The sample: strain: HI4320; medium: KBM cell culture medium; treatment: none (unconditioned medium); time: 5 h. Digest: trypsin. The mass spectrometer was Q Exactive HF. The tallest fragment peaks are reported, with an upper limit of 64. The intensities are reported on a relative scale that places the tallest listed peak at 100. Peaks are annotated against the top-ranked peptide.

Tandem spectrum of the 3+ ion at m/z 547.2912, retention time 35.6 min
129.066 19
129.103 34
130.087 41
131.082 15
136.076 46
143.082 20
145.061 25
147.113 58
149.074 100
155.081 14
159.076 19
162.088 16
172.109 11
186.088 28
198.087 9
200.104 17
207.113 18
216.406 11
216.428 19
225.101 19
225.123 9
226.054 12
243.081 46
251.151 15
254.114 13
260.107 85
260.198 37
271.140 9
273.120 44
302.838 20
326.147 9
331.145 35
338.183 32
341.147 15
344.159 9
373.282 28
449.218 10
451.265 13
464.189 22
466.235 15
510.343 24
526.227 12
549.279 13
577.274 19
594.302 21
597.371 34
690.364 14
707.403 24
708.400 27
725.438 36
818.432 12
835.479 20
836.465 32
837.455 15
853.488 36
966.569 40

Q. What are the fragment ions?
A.
m/z 147.113: y1+
m/z 260.198: y2+
m/z 373.282: y3+
m/z 510.343: y4+
m/z 597.371: y5+
m/z 725.438: y6+
m/z 853.488: y7+
m/z 966.569: y8+
m/z 260.107: b2+
m/z 331.145: b3+
m/z 129.103: y1-H2O+
m/z 130.087: y1-NH3+
m/z 708.400: y6-NH3+
m/z 835.479: y7-H2O+
m/z 836.465: y7-NH3+
m/z 243.081: b2-NH3+
m/z 131.082: int AS-CO
m/z 143.082: int AA
m/z 145.061: int SG
m/z 159.076: int AS
m/z 172.109: int QA-CO
m/z 186.088: int GQ
m/z 200.104: int QA
m/z 225.101: int SH
m/z 251.151: int HL
m/z 271.140: int QAA
m/z 273.120: int SGQ
m/z 326.147: int QQS-H2O
m/z 338.183: int SHL
m/z 344.159: int QQS
m/z 451.265: int SHLL

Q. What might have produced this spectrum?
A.
1. MQAASGQLQQSHLLK - 99%

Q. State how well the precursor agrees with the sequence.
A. The calculated m/z is 547.2910, so the error is +0.4 ppm.

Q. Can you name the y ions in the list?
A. y1, y2, y3, y4, y5, y6, y7 and y8.

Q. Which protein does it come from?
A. Large ribosomal subunit protein uL29 (rpmC, B4F1J2, Proteus mirabilis), residues 30 to 44.